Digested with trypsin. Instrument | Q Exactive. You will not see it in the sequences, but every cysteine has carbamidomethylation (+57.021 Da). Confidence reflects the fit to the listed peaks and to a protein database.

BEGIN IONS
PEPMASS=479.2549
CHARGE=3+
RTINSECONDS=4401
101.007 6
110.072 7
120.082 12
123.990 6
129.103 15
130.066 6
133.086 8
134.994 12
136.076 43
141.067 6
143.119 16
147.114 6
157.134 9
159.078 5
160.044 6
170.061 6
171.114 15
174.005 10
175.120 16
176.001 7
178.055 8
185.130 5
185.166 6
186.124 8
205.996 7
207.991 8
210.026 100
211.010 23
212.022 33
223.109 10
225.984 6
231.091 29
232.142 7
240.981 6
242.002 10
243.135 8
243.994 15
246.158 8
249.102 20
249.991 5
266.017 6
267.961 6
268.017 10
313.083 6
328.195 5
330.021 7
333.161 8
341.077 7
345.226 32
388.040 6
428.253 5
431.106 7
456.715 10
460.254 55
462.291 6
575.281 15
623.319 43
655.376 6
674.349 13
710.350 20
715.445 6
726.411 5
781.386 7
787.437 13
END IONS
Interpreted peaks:
m/z 136.076: imm. Y
m/z 159.078: a2
m/z 175.120: y1
m/z 246.158: y2
m/z 328.195: b6^2
m/z 345.226: y3
m/z 428.253: b4
m/z 460.254: y4
m/z 623.319: y5
m/z 655.376: b6
m/z 674.349: y12-NH3^2
m/z 710.350: y6
m/z 726.411: b7
m/z 781.386: y7
Sequence: ADKLLNASYDVAR (confidence 0.99)
Modified residues: none | Backbone bonds with an ion: 8 of 12 | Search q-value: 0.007 | Precursor neutral mass: 1434.743 Da | Termini: one end was not made by the enzyme